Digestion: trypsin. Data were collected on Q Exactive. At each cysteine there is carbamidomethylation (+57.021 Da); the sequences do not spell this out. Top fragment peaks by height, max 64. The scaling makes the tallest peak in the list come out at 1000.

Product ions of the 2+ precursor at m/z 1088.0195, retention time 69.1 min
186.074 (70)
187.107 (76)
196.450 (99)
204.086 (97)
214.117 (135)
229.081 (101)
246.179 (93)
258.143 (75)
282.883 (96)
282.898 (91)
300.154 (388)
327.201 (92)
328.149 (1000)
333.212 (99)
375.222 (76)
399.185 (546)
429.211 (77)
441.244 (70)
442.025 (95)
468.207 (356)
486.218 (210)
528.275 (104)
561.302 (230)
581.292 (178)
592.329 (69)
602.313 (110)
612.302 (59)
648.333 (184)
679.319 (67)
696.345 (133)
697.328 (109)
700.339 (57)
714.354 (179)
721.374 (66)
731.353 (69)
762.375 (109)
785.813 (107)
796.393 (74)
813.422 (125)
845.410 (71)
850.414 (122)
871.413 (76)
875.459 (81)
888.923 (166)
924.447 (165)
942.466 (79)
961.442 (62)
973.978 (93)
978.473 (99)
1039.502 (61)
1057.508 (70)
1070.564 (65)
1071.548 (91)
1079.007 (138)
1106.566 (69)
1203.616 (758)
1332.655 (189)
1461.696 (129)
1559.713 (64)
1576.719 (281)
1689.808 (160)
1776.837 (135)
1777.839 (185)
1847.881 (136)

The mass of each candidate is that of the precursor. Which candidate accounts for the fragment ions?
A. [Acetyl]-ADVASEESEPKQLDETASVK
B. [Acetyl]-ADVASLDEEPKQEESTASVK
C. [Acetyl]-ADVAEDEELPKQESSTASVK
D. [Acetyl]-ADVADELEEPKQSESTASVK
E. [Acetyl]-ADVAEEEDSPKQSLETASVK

(B)

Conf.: near certain
What each peak is: internal SV at 187.107, b2 at 229.081, y2 at 246.179, internal VAS at 258.143, a3 at 300.154, b3 at 328.149, y3 at 333.212, b4 at 399.185, b5-H2O at 468.207, b5 at 486.218, b6-H2O at 581.292, y6 at 592.329, y11^2+ at 602.313, y7 at 721.374, y13^2+ at 731.353, y15^2+ at 845.410, y8 at 850.414, y16^2+ at 888.923, y17^2+ at 924.447, y9-NH3 at 961.442, y18^2+ at 973.978, y9 at 978.473, precursor-H2O^2+ at 1079.007, y10 at 1106.566, y11 at 1203.616, y12 at 1332.655, y13 at 1461.696, y14-NH3 at 1559.713, y14 at 1576.719, y15 at 1689.808, y16 at 1776.837, y16 13C at 1777.839, y17 at 1847.881